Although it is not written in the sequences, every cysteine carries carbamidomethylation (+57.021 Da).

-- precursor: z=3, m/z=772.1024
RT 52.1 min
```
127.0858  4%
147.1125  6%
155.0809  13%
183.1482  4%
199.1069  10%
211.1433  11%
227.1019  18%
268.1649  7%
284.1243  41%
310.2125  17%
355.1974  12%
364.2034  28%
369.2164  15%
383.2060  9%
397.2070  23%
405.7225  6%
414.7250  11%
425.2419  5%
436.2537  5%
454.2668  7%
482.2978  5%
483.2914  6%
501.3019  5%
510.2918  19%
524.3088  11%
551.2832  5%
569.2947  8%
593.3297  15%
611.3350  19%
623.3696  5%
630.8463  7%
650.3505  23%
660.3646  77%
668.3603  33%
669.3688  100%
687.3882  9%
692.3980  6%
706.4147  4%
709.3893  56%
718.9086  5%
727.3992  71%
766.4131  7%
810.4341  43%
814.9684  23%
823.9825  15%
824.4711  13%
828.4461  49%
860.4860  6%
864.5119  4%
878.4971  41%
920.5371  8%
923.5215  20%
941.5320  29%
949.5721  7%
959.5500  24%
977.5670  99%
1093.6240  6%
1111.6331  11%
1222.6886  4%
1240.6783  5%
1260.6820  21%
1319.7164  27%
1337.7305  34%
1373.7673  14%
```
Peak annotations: 127.0858 is a2, 147.1125 is y1, 155.0809 is b2, 183.1482 is PL-CO internal, 199.1069 is TP internal, 211.1433 is PL internal, 227.1019 is PE internal, 268.1649 is b3, 284.1243 is PEG internal, 310.2125 is VPL internal, 355.1974 is b4, 364.2034 is y7²⁺, 397.2070 is PEGL internal, 405.7225 is y8-H2O²⁺, 414.7250 is y8²⁺, 425.2419 is DVPL internal, 436.2537 is b5-H2O, 454.2668 is b5, 483.2914 is y5-H2O, 501.3019 is y5, 510.2918 is PEGLL internal, 551.2832 is b6-H2O, 569.2947 is b6, 593.3297 is PLVPEG internal, 611.3350 is PLSVDV internal, 650.3505 is b7-H2O, 660.3646 is y13-H2O²⁺, 668.3603 is b7, 669.3688 is y13²⁺, 709.3893 is y7-H2O, 718.9086 is y14²⁺, 727.3992 is y7, 810.4341 is y8-H2O, 814.9684 is y16-H2O²⁺, 828.4461 is y8, 860.4860 is b9-H2O, 878.4971 is b9, 923.5215 is y9-H2O, 941.5320 is y9, 949.5721 is a10, 959.5500 is b10-H2O, 977.5670 is b10, 1093.6240 is y11-H2O, 1111.6331 is y11, 1240.6783 is y12, 1260.6820 is b13, 1319.7164 is y13-H2O, 1337.7305 is y13, 1373.7673 is b14
Leading candidate: GPLSVDVPLVPEGLLTPEASPVK
Est. probability: 0.99
Modified residues: none | Bonds covered: 16 of 22 | Order not shown by the fragments: G1-P2, P8-L9, P17-E18, A19-V22

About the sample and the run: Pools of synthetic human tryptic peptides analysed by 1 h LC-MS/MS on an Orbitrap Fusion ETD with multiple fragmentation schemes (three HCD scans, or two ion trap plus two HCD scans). Experimental condition: run type: standard. Fragmentation method: HCD. No biological sample was used; the peptides were synthesised.